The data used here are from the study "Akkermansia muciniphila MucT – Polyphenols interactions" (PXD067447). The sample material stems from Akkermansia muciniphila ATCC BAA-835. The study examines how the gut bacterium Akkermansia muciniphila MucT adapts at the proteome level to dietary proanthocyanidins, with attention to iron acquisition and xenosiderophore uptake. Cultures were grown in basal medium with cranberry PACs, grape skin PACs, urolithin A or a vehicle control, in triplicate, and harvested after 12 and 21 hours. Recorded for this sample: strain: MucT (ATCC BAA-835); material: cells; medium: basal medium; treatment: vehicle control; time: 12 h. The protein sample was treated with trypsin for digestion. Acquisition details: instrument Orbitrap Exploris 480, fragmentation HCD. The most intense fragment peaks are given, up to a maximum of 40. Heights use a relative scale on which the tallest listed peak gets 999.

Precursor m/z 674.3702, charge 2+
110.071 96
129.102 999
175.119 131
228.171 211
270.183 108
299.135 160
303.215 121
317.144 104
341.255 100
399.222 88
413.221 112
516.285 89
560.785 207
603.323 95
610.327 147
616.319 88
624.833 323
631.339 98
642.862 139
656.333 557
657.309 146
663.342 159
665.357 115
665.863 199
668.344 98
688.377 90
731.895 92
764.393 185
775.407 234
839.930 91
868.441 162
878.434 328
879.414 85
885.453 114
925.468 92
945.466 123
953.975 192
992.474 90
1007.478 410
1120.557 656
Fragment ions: 129.102 (y1-H2O), 228.171 (b2), 299.135 (internal NTT-H2O), 303.215 (y2), 317.144 (internal NTT), 341.255 (b3), 560.785 (y10²⁺), 616.319 (y11-NH3²⁺), 624.833 (y11²⁺), 663.342 (y6), 665.357 (parent-H2O²⁺), 764.393 (y7), 878.434 (y8), 1007.478 (y9), 1120.557 (y10)
Peptide call: VKLENTTGSDRK
How sure: fairly high
Mods: none; Elemental formula: C55H98N18O21; Measured neutral mass: 1346.726 Da